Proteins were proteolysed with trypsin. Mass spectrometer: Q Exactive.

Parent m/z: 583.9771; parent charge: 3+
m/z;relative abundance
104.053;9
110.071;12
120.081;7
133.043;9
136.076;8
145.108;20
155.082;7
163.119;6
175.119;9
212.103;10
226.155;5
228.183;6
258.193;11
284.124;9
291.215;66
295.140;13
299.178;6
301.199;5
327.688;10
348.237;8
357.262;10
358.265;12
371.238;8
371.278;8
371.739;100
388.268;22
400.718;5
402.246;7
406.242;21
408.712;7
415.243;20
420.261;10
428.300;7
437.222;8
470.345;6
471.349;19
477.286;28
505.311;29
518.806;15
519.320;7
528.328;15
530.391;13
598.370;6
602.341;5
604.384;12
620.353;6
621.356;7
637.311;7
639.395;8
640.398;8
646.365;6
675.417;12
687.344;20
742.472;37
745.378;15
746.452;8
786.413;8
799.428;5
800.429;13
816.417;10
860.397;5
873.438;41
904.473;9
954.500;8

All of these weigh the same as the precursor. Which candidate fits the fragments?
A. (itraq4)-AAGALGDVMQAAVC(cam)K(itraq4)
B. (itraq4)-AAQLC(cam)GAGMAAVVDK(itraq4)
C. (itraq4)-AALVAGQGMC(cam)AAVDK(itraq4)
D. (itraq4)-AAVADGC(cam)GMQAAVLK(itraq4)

B; (itraq4)-AAQLC(cam)GAGMAAVVDK(itraq4).

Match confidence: 0.99
Fragment matches:
ion	m/z
imm M	104.053
imm C(cam)	133.043
whole tag	145.108
y1+	291.215
y2+	406.242
b3+	415.243
y3+	505.311
b4+	528.328
y4+	604.384
y5+	675.417
b6+	745.378
y6+	746.452
b7+	816.417
b8+	873.438